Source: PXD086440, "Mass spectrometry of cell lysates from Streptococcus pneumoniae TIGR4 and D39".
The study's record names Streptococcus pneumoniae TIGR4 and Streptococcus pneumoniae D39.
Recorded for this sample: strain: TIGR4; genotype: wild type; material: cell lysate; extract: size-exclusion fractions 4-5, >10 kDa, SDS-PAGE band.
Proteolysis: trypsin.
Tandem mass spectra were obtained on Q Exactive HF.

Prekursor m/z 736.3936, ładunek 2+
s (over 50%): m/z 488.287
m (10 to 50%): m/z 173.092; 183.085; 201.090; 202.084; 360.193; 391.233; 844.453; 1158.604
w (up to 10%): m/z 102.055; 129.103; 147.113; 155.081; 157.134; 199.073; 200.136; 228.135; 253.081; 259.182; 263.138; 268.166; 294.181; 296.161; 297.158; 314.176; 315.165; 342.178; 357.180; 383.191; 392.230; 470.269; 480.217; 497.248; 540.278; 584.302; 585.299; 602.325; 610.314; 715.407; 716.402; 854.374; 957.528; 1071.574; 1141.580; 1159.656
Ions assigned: y1 +K (147.11) | y2 +F (294.18) | y3 +P (391.23) | y4 +P (488.29) | y5 +N (602.33) | y6 +L (715.41) | y7 +E (844.45) | y8 +L (957.53) | y9 +N (1071.57) | y10 +S (1158.60) | b2 +EA (201.09) | b3 +I (314.18) | y1-H2O (129.10) | y5-NH3 (585.30) | y8-H2O^2+ (470.27) | y10-NH3 (1141.58) | b3-H2O (296.16) | b4-H2O (383.19) | b6-H2O (610.31) | a1 (102.06) | a2 (173.09) | internal NL (228.14) | internal ISN (315.17) | internal PPF (342.18)
Top hit: EAISNLELNPPFK
Certainty: near certain, 99%
Molecular formula: C67H106N16O21 | Calculated mass: 1470.7718 Da | Share of listed intensity explained: 74% | Bonds covered: 11 of 12 | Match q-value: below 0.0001 | Organism: Streptococcus pneumoniae | Order not fixed by the main ion series: E1-A2